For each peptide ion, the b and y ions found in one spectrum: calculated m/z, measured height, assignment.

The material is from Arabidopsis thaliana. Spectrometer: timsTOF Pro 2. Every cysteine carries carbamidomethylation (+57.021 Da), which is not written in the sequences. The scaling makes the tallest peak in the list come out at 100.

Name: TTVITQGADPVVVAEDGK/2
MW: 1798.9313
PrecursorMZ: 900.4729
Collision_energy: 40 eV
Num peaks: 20
203.1026 59 b2
302.1711 85 b3
415.2551 81 b4
516.3028 61 b5
519.2409 93 y5
618.3093 48 y6
644.3614 73 b6
717.3777 47 y7
772.4199 53 b8
887.4469 50 b9
913.4989 49 y9
984.4996 43 b10
1028.5259 61 y10
1099.5630 56 y11
1156.5845 100 y12
1182.6365 18 b12
1281.7050 49 b13
1284.6431 38 y13
1385.6907 59 y14
1498.7748 28 y15

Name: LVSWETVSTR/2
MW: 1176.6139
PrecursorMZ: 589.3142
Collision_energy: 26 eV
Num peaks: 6
486.2711 53 b4
563.3148 32 y5
615.3137 17 b5
692.3574 65 y6
878.4366 100 y7
965.4687 38 y8

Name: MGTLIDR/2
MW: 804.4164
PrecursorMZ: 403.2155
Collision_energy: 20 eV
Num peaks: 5
290.1459 29 y2
403.2299 36 y3
516.3140 61 y4
617.3617 53 y5
674.3832 100 y6

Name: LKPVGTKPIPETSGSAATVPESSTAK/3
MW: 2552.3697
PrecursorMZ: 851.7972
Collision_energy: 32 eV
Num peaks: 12
719.3570 57 y7
724.4716 18 b7
817.9592 81 b17^2
818.4254 27 y8
868.4831 100 b18^2
919.4731 42 y9
934.6084 35 b9
990.5102 31 y10
1061.5474 46 y11
1108.0763 20 y23^2
1156.6027 45 y24^2
1205.6008 15 y13

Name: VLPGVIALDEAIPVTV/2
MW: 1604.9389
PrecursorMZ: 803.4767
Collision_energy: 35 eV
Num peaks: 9
415.2551 53 y4
528.3392 68 y5
579.3865 42 b6
650.4236 100 b7
728.4189 37 y7
763.5076 46 b8
878.5346 44 b9
1078.6143 58 b11
1191.6984 43 b12

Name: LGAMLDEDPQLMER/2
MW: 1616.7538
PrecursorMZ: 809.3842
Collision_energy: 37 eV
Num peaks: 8
242.1499 56 b3
373.1904 38 b4
486.2745 100 b5
601.3014 27 b6
730.3440 41 b7
773.3975 45 y6
1132.4939 36 y9
1245.5780 46 y10

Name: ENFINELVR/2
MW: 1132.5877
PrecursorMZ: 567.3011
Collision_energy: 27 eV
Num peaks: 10
244.0928 59 b2
274.1874 67 y2
387.2714 86 y3
391.1612 75 b3
516.3140 55 y4
618.2882 46 b5
630.3569 100 y5
743.4410 63 y6
860.4149 18 b7
890.5094 66 y7

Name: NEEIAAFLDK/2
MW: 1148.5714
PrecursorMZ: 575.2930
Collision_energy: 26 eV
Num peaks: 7
244.0928 68 b2
373.1354 100 b3
557.2566 87 b5
593.3293 73 y5
664.3665 65 y6
777.4505 53 y7
906.4931 51 y8

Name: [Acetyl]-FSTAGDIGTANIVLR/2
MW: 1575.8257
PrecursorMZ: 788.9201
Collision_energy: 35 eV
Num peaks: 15
387.2714 26 y3
449.2031 39 b4
500.3555 43 y4
614.3984 49 y5
621.2515 100 b6
685.4355 37 y6
734.3356 37 b7
786.4832 16 y7
791.3570 18 b8
843.5047 82 y8
956.5887 43 y9
1071.6157 36 y10
1128.6372 33 y11
1199.6743 35 y12
1300.7219 51 y13

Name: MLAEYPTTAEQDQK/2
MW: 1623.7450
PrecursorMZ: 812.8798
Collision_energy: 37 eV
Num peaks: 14
245.1318 17 b2
275.1714 22 y2
316.1689 32 b3
445.2115 32 b4
608.2748 40 b5
718.3366 28 y6
819.3843 17 y7
907.4230 12 b8
920.4319 11 y8
978.4601 10 b9
1017.4847 100 y9
1180.5481 23 y10
1309.5907 17 y11
1380.6278 22 y12

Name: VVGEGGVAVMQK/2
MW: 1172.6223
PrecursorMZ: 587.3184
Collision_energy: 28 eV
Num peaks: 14
256.1656 53 b3
275.1714 68 y2
406.2119 55 y3
442.2296 42 b5
505.2803 58 y4
576.3174 96 y5
598.3195 94 b7
675.3858 65 y6
732.4073 30 y7
768.4250 6 b9
789.4287 35 y8
918.4713 41 y9
975.4928 100 y10
1074.5612 58 y11

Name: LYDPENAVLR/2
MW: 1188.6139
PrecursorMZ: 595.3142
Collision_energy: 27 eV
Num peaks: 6
277.1547 90 b2
572.3515 100 y5
701.3940 33 y6
798.4468 81 y7
913.4738 83 y8
1076.5371 20 y9

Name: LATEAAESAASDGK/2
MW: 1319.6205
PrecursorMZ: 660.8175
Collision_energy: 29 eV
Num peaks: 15
406.1932 100 y4
415.2187 88 b4
477.2303 90 y5
486.2558 99 b5
548.2675 42 y6
557.2930 54 b6
635.2995 40 y7
686.3356 95 b7
764.3421 56 y8
835.3792 98 y9
844.4047 72 b9
906.4163 59 y10
1035.4589 55 y11
1136.5066 58 y12
1207.5437 31 y13